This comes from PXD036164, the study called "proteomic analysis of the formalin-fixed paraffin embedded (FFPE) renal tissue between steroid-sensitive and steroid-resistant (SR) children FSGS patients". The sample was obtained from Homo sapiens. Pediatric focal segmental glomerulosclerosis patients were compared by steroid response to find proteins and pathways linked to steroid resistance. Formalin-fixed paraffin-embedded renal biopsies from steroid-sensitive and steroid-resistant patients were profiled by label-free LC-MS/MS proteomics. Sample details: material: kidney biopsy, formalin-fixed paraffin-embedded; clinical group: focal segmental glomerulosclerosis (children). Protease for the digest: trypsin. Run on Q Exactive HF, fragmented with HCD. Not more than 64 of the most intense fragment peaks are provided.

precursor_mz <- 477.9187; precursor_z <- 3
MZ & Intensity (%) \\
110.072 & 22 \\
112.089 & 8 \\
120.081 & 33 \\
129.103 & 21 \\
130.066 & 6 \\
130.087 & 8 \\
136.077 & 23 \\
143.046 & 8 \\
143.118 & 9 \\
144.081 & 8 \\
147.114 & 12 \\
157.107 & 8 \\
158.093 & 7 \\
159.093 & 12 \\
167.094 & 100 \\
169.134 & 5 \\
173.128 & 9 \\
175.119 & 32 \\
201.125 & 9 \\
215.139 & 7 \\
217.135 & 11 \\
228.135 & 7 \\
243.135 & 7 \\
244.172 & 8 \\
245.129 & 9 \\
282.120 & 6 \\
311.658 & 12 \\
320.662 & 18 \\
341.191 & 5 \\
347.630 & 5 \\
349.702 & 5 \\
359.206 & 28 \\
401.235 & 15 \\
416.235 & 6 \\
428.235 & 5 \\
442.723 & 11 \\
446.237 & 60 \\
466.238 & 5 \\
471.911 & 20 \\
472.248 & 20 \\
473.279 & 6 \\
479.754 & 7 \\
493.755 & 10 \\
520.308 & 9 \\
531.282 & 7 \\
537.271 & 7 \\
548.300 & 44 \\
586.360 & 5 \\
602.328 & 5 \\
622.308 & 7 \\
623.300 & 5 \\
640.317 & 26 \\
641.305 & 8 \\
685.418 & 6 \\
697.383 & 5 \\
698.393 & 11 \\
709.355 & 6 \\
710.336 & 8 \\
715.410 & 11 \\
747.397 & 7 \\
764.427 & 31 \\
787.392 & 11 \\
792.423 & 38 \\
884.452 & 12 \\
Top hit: RPFFPFH[+57.0215]SPSR (confidence 90%)
Modifications: carbamidomethylation on H7 | Chemical formula: C68H94N20O15 | Theoretical neutral mass: 1430.7208 Da | Share of listed intensity explained: 55% | Backbone bonds with an ion: 7 of 10 | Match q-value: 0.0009 | Protein's organism: Homo sapiens | Order not shown by the fragments: R1-F3, P9-S10
Explained peaks:
446.237 y4
548.300 b4
792.423 b6
120.081 imm(F)
175.119 y1
764.427 a6
359.206 y3
640.317 y5
110.072 imm(H)
472.248 p-H2O^3+i
471.911 p-H2O^3
320.662 y5^2
401.235 b3
311.658 y5-H2O^2
442.723 y7^2
787.392 y6
493.755 b7^2
245.129 y2-NH3
520.308 a4
112.089 imm(R-NH3)
537.271 b8^2
158.093 y1-NH3
622.308 y5-H2O
282.120 internal H[+57.0215]S
341.191 y3-H2O
623.300 internal PFH[+57.0215]SP